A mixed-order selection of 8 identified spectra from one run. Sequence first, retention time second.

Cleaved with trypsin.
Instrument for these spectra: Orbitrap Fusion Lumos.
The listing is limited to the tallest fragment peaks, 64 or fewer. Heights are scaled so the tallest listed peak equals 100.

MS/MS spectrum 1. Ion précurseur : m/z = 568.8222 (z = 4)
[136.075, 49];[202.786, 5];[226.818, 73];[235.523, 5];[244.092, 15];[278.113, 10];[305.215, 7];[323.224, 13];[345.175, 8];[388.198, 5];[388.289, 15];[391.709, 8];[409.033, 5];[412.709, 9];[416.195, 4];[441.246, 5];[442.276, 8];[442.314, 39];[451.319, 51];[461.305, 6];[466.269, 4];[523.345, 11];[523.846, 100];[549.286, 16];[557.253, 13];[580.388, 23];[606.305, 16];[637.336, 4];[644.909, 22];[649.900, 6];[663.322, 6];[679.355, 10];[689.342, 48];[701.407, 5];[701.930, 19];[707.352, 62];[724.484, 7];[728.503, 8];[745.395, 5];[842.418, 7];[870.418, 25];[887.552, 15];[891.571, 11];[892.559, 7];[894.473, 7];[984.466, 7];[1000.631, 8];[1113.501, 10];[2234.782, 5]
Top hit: (+304.21)-EN(+0.98)GTYNEIYK(+304.21)K(+304.21)
Estimated probability: 0.98
Close rivals: none in contention
Interpreted peaks:
- 136.075: Y immonium
- 244.092: NE internal
- 278.113: YN internal
- 305.215: cleaved tag
- 442.314: y2^2+
- 451.319: y1
- 523.846: y3^2+
- 549.286: b2
- 580.388: y4^2+
- 606.305: b3
- 644.909: y5^2+
- 679.355: a4
- 689.342: b4-18
- 701.930: y6^2+
- 707.352: b4
- 842.418: a5
- 870.418: b5
- 984.466: b6
- 1113.501: b7
Retention time: 55.2 min

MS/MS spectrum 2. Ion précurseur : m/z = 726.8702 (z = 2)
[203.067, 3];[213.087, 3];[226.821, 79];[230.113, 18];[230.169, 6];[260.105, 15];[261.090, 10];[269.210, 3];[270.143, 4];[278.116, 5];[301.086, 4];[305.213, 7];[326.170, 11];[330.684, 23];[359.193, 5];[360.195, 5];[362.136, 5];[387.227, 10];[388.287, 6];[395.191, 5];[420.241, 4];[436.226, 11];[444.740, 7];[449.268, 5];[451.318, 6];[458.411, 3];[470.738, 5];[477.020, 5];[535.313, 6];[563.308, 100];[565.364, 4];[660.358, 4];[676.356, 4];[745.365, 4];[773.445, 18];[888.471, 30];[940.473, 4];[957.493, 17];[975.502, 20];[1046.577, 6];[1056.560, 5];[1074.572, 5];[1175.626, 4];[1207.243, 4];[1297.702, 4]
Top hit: (+304.21)-SGNPLDSVTQM
Estimated probability: 0.99
Close rivals: none in contention
Interpreted peaks:
- 203.067: DS internal
- 230.113: TQ internal
- 260.105: y2-18
- 261.090: y2-17
- 278.116: y2
- 305.213: cleaved tag
- 326.170: PLD internal
- 362.136: y3-17
- 449.268: b2
- 535.313: a3
- 563.308: b3
- 660.358: b4
- 773.445: b5
- 888.471: b6
- 957.493: b7-18
- 975.502: b7
- 1046.577: a8
- 1056.560: b8-18
- 1074.572: b8
- 1175.626: b9
Retention time: 72.5 min

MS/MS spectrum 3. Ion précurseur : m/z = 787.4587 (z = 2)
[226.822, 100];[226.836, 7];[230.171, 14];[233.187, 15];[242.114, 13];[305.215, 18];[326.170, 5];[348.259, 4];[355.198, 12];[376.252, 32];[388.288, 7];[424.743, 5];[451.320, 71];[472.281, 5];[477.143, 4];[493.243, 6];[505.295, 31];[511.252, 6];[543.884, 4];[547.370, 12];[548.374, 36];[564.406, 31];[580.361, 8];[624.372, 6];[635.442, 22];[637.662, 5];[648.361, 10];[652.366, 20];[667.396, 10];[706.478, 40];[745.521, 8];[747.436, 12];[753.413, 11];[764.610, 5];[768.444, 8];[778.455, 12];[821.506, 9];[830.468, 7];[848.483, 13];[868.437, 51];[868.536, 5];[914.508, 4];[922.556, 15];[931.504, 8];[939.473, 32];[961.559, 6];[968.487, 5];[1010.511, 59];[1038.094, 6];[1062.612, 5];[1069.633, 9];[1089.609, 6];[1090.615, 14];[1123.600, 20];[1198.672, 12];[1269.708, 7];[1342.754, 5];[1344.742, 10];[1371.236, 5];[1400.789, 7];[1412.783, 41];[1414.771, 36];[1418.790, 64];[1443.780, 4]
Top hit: (+304.21)-AQ(+0.98)FTDAAIK(+304.21)
Estimated probability: 0.99
Close rivals: none in contention
Interpreted peaks:
- 305.215: cleaved tag
- 348.259: a1
- 376.252: b1
- 451.320: y1
- 505.295: b2
- 564.406: y2
- 624.372: a3
- 635.442: y3
- 652.366: b3
- 706.478: y4
- 753.413: b4
- 778.455: precursor-18^2+
- 821.506: y5
- 868.437: b5
- 922.556: y6
- 939.473: b6
- 1010.511: b7
- 1069.633: y7
- 1123.600: b8
- 1198.672: y8
Retention time: 63.0 min

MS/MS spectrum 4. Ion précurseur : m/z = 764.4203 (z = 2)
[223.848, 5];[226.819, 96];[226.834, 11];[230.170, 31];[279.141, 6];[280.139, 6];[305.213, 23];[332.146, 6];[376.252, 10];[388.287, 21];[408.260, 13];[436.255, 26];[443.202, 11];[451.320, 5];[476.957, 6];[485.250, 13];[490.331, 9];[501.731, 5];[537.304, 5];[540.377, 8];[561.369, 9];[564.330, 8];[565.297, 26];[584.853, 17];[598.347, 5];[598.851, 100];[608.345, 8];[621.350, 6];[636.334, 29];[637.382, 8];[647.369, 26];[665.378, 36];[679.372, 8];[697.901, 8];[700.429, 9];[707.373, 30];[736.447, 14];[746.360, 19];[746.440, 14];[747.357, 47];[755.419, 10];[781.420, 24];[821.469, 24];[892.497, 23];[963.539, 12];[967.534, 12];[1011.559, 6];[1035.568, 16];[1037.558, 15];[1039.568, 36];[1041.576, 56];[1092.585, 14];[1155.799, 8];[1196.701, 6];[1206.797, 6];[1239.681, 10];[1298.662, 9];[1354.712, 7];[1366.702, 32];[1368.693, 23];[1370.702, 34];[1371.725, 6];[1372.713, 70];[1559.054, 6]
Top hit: (+304.21)-MEAAGK(+304.21)PTD
Estimated probability: 0.99
Close rivals: none in contention
Interpreted peaks:
- 305.213: cleaved tag
- 332.146: y3
- 408.260: a1
- 436.255: b1
- 537.304: a2
- 561.369: AGK(+304.21) internal
- 565.297: b2
- 598.851: b6^2+
- 608.345: a3
- 636.334: b3
- 679.372: a4
- 697.901: b8^2+
- 707.373: b4
- 746.440: y4-18
- 755.419: precursor-18^2+
- 821.469: y5
- 892.497: y6
- 963.539: y7
- 1092.585: y8
- 1196.701: b6
Retention time: 45.6 min

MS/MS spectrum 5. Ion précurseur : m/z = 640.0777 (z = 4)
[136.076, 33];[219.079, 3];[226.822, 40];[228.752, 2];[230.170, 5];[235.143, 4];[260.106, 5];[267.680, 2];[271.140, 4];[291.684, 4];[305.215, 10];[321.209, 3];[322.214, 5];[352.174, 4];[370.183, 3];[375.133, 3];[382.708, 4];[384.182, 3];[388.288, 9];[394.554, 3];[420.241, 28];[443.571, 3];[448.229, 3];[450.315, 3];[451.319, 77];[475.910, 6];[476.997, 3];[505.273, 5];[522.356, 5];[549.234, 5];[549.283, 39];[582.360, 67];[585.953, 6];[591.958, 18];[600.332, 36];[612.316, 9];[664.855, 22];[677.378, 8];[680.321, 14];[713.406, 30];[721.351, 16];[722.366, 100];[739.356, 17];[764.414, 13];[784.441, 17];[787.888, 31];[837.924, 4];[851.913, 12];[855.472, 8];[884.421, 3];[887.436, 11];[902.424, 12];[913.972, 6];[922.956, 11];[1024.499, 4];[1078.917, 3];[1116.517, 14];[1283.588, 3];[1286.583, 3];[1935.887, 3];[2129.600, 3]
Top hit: (+304.21)-N(+0.98)EMSK(+304.21)EDMQAAMMK(+304.21)
Estimated probability: 0.99
Close rivals: none in contention
Interpreted peaks:
- 219.079: MS internal
- 260.106: MQ internal
- 271.140: QAA internal
- 291.684: y2^2+
- 305.215: cleaved tag
- 375.133: DMQ internal
- 420.241: b1
- 451.319: y1
- 549.283: b2
- 582.360: y2
- 600.332: b5^2+
- 664.855: b6^2+
- 677.378: K(+304.21)ED internal
- 680.321: b3
- 713.406: y3
- 722.366: b7^2+
- 764.414: SK(+304.21)ED internal
- 784.441: y4
- 787.888: b8^2+
- 851.913: b9^2+
- 855.472: y5
- 887.436: b10^2+
- 922.956: b11^2+
Retention time: 65.4 min

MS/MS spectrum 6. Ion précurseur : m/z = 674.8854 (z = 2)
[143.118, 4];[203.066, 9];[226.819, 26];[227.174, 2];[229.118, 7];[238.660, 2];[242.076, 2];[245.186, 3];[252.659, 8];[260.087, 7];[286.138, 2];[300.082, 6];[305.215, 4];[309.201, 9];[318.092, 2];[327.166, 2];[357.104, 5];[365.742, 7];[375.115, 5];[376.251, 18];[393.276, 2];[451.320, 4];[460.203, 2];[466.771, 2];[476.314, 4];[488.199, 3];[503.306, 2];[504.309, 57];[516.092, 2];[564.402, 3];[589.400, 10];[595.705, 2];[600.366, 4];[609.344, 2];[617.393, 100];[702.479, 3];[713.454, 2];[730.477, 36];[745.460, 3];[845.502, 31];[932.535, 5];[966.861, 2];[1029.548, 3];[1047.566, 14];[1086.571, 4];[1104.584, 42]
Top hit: (+304.21)-AQLLDSDGLL
Estimated probability: 0.99
Close rivals: none in contention
Interpreted peaks:
- 203.066: DS internal
- 227.174: y2-18
- 229.118: LD internal
- 242.076: SDG-18 internal
- 245.186: y2
- 260.087: SDG internal
- 286.138: DGL internal
- 300.082: DSD-18 internal
- 305.215: cleaved tag
- 318.092: DSD internal
- 375.115: DSDG internal
- 376.251: b1
- 476.314: a2
- 504.309: b2
- 589.400: a3
- 600.366: b3-17
- 617.393: b3
- 702.479: a4
- 713.454: b4-17
- 730.477: b4
- 845.502: b5
- 932.535: b6
- 1029.548: b7-18
- 1047.566: b7
- 1086.571: b8-18
- 1104.584: b8
Retention time: 85.5 min

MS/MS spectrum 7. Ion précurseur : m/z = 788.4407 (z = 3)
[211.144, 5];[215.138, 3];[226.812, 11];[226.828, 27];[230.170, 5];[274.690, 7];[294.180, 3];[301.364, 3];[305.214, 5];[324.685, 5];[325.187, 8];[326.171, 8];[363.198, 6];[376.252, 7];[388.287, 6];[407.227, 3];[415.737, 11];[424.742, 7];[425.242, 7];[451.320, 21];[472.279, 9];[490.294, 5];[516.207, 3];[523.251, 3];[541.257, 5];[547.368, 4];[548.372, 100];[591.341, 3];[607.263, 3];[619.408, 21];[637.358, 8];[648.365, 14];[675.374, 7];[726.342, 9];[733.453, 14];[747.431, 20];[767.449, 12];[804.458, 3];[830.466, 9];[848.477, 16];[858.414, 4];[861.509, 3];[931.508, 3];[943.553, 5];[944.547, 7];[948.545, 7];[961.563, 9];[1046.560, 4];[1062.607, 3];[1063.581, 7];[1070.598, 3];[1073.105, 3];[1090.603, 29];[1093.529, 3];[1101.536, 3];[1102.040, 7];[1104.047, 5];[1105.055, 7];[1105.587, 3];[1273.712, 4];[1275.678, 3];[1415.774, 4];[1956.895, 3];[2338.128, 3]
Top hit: (+304.21)-ANTGVTLEPIN(+0.98)SQNAPK(+304.21)
Estimated probability: 0.99
Close rivals: none in contention
Interpreted peaks:
- 211.144: PI internal
- 215.138: TL internal
- 274.690: y2^2+
- 305.214: cleaved tag
- 326.171: PIN(+0.98) internal
- 376.252: b1
- 451.320: y1
- 472.279: b2-18
- 490.294: b2
- 548.372: y2
- 591.341: b3
- 619.408: y3
- 637.358: y9^2+
- 648.365: b4
- 733.453: y4
- 747.431: b5
- 830.466: b6-18
- 848.477: b6
- 861.509: y5
- 931.508: y6-17
- 943.553: b7-18
- 944.547: b7-17
- 948.545: y6
- 961.563: b7
- 1062.607: a8
- 1063.581: y7
- 1090.603: b8
- 1273.712: y9
- 1415.774: b11
Retention time: 63.5 min

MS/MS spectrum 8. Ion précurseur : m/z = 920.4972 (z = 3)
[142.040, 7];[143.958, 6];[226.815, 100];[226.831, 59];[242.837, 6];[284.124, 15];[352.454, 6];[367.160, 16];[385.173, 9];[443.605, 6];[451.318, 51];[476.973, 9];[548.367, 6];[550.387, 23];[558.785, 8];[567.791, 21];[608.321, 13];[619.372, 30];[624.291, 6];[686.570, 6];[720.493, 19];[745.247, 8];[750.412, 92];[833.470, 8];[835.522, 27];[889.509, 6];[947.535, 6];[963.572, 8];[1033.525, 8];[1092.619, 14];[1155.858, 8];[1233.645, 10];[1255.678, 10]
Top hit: (+304.21)-SQVMPADTVGTLYEQN(+0.98)GLVK(+304.21)
Estimated probability: 0.98
Close rivals: none in contention
Interpreted peaks:
- 284.124: PAD internal
- 385.173: PADT internal
- 451.318: y1
- 550.387: y2
- 619.372: b3
- 720.493: y4
- 750.412: b4
- 835.522: y5
- 963.572: y6
- 1033.525: b7
- 1092.619: y7
- 1233.645: b9
- 1255.678: y8
Retention time: 77.5 min